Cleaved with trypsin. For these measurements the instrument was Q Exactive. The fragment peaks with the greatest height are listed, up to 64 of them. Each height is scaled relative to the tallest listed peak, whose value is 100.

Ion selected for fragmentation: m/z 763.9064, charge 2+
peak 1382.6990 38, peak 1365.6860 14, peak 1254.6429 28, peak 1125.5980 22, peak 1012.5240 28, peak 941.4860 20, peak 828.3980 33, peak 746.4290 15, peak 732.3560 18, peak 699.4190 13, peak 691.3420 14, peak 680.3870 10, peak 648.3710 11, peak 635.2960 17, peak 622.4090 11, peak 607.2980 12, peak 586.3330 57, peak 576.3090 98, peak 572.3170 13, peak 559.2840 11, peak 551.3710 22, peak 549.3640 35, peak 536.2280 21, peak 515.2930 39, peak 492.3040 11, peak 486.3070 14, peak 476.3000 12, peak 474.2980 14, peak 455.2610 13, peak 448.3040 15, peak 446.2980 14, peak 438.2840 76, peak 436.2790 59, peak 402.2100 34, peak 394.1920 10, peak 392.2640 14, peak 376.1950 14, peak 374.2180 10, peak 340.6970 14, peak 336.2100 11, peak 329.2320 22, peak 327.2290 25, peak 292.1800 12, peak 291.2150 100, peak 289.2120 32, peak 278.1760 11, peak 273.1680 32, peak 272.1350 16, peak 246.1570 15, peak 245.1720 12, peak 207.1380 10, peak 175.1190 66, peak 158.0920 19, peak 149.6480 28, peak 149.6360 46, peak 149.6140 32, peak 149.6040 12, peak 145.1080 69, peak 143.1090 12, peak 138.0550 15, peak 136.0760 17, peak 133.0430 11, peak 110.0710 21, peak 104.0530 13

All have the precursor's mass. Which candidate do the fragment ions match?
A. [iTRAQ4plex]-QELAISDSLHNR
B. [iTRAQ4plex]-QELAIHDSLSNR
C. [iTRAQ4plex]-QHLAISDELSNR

B fits best.

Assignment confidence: very strong
Annotation:
mz,ion
175.1190,y1 +R
376.1950,y3 +SN
576.3090,y5 +SL
691.3420,y6 +D
828.3980,y7 +H
941.4860,y8 +I
1012.5240,y9 +A
1125.5980,y10 +L
1254.6429,y11 +E
273.1680,b1 +[iTRAQ4plex]-Q
402.2100,b2 +E
515.2930,b3 +L
586.3330,b4 +A
699.4190,b5 +I
158.0920,y1-17
272.1350,y2-17
559.2840,y5-17
245.1720,a1
374.2180,a2
110.0710,imm(H)
145.1080,cleaved tag